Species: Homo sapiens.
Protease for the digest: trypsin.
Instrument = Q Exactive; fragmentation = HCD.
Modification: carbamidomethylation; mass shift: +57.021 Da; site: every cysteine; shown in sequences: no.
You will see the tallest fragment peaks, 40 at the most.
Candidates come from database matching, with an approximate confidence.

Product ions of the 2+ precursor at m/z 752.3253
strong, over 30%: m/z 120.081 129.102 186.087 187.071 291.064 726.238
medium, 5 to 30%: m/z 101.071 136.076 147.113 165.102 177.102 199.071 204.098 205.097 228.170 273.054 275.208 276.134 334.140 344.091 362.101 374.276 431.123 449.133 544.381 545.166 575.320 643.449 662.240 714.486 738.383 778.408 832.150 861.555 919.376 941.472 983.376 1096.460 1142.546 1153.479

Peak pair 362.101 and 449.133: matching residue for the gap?
The distance between the peaks is 87.032, which fits the residue mass of serine (S), 87.032.

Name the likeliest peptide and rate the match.
(fo)-DM(ox)ASNYKELGFQG 90%

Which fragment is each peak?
{"101.071": "imm Q", "120.081": "imm F", "136.076": "imm Y", "177.102": "internal-GF-CO", "186.087": "y2-H2O+", "187.071": "y2-NH3+", "204.098": "y2+", "205.097": "internal-GF", "273.054": "b2-H2O+", "276.134": "internal-FQ", "291.064": "b2+", "334.140": "y3-NH3+", "344.091": "b3-H2O+", "362.101": "b3+", "431.123": "b4-H2O+", "449.133": "b4+", "545.166": "b5-H2O+", "662.240": "b6-CH4SO+", "726.238": "b6+", "778.408": "y7+", "919.376": "b8-CH4SO+", "941.472": "y8+", "983.376": "b8+", "1096.460": "b9+", "1142.546": "y10+", "1153.479": "b10+"}

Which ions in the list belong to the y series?
y2, y7, y8 and y10.

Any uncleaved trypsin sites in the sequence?
Missed after K7; count 1.

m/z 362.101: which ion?
Peak m/z 362.101 -> b3+: the first 3 residues (DMA), charge 1+.

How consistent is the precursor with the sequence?
The theoretical m/z is 752.3247, which gives an error of +0.9 ppm.